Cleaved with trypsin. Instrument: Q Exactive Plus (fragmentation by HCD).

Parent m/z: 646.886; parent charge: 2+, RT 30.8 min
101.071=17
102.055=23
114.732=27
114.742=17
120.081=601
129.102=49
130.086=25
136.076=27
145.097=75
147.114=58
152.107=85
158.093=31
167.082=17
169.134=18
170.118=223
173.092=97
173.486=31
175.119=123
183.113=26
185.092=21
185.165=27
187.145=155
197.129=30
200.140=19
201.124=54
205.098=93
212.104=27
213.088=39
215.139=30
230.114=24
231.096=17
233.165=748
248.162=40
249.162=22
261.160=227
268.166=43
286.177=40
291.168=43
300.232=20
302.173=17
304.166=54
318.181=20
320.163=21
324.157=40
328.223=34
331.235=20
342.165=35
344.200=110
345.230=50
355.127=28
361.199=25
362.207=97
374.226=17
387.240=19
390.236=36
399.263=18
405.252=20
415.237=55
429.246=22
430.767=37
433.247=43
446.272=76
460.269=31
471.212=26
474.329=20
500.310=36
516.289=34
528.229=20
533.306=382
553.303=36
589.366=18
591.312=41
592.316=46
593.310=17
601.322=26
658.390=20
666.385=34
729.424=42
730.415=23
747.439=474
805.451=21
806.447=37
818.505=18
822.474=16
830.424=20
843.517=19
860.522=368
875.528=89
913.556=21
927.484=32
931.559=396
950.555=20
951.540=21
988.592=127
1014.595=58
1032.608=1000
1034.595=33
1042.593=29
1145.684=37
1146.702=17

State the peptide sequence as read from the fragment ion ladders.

The 2+ precursor ion, m/z 646.886, has neutral mass 1291.757 Da.

y-ion series, C-terminus onward, starting at 19.018 (water plus a proton):
y1 175.119: +156.101 = R
y(n) 446.272: +271.153 = an unresolved gap
y(n) 533.306: +87.034 = S
y(n) 747.439: +214.133 = a gap that could be L/I + T
y(n) 860.522: +113.083 = L/I
y(n) 931.559: +71.037 = A
y(n) 1032.608: +101.049 = T
y(n) 1145.684: +113.076 = L/I
From the final y ion to the full peptide (MH+): 147.08 = F

b series | from N-terminus | start H+ (1.007):
b2 261.160: +260.153 = a gap that could be F + L/I
b3 362.207: +101.047 = T
b4 433.247: +71.040 = A

Together the steps give FLTAL(214.133 Da)S(271.153 Da)R, with each open stretch written as its mass. L is written for L/I.

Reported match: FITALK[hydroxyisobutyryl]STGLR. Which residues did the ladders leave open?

214.133 = K[hydroxyisobutyryl] (calculated 214.132)
271.153 = TGL (calculated 271.153)
Its calculated mass is 1291.750 Da, and the precursor gives 1291.757.

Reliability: 90%
Fragment ions: y(9) (1032.608), a(2) (233.165), Imm-F (120.081), y(6) (747.439), y(8) (931.559), y(5) (533.306), y(7) (860.522), b(2) (261.160), IT-CO internal (187.145), y(1) (175.119), b(3)-H2O (344.200), b(3) (362.207), TA internal (173.092), y(4) (446.272), TA-CO internal (145.097), y(9)-H2O (1014.595), b(4)-H2O (415.237), b(4) (433.247), ITA-H2O internal (268.166), y(6)-H2O (729.424), ITA internal (286.177), y(7)²⁺ (430.767), y(10) (1145.684), TALK[hydroxyisobutyryl] internal (500.310), LK[hydroxyisobutyryl] internal (328.223), y(1)-NH3 (158.093), IT-H2O internal (197.129), IT internal (215.139), y(6)-NH3 (730.415), y(4)-NH3 (429.246), y(8)-H2O (913.556), a(4) (405.252), LK[hydroxyisobutyryl]-CO internal (300.232), ALK[hydroxyisobutyryl] internal (399.263), y(6)²⁺ (374.226), K[hydroxyisobutyryl]S internal (302.173)